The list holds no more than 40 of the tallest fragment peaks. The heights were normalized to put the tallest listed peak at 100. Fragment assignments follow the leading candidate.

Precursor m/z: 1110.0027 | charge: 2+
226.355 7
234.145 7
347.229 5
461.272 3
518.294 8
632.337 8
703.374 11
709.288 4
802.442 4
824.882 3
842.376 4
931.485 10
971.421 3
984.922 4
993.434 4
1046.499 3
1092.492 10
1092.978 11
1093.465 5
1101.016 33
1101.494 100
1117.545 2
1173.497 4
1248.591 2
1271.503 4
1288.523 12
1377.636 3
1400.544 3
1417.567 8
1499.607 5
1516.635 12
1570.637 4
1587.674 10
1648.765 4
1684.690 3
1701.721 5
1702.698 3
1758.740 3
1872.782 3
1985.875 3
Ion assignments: {"234.145": "y2", "347.229": "y3", "461.272": "y4", "518.294": "y5", "632.337": "y6", "703.374": "y7", "802.442": "y8", "931.485": "y9", "1117.545": "y11", "1248.591": "y12", "1377.636": "y13", "1648.765": "y15", "824.882": "y15^2", "842.376": "b7", "971.421": "b8", "1173.497": "b10", "1288.523": "b11", "1417.567": "b12", "709.288": "b12^2", "1516.635": "b13", "1587.674": "b14", "1701.721": "b15", "1758.740": "b16", "1872.782": "b17", "1985.875": "b18", "993.434": "b18^2", "1271.503": "b11-NH3", "1400.544": "b12-NH3", "1499.607": "b13-NH3", "1570.637": "b14-NH3", "1684.690": "b15-NH3", "984.922": "b18-NH3^2", "1101.494": "parent-NH3^2"}
Hits: {"QAQQDRDEMADEVANGNLSK": "99%"}
Mods: none | Calculated mass: 2217.9920 Da | Matched intensity: 78% | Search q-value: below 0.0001 | From protein: Myosin-14 (MYH14, Q7Z406) | Location: 1722-1741 | Measured neutral mass: 2217.991 Da | Stretches of unproven order: Q1-D5, R6-D7, S19-K20

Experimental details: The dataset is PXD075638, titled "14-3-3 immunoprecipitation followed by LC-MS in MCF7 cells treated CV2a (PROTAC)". The sample is from Homo sapiens. Sample details: strain: MCF7; material: cells; extract: pan-14-3-3 immunoprecipitation. Proteolysis: trypsin. These are HCD spectra acquired on Orbitrap Exploris 480.